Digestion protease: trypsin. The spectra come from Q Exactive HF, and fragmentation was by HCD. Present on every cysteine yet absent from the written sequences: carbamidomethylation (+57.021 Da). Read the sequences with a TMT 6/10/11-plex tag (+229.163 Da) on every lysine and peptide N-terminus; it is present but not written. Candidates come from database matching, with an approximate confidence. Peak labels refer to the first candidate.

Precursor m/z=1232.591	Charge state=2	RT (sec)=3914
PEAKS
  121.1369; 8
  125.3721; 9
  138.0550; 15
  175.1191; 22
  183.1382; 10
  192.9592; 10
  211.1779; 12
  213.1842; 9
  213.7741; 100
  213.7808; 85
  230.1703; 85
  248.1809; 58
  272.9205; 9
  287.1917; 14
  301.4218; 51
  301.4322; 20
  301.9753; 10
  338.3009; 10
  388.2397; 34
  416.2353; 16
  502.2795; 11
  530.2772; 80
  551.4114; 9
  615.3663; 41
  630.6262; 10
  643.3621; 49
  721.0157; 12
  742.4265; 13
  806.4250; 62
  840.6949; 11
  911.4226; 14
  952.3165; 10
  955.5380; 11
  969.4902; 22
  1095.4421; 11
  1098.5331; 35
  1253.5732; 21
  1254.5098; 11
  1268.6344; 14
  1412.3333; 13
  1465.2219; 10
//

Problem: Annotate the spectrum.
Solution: {"y1": 175.1191, "cleaved tag": 230.1703, "b1": 287.1917, "a2": 388.2397, "b2": 416.2353, "a3": 502.2795, "b3": 530.2772, "a4": 615.3663, "b4": 643.3621, "b5": 806.4250, "y9": 911.4226, "b6": 969.4902, "b7": 1098.5331, "y13": 1253.5732, "b9": 1268.6344}

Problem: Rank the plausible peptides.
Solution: GENLYYEIGVGEGTSYSGPSR (highly likely)

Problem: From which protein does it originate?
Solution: Rho GTPase-activating protein 33 (Arhgap33, Q80YF9), residues 1101 to 1121.

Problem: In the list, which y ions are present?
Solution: y1, y9 and y13.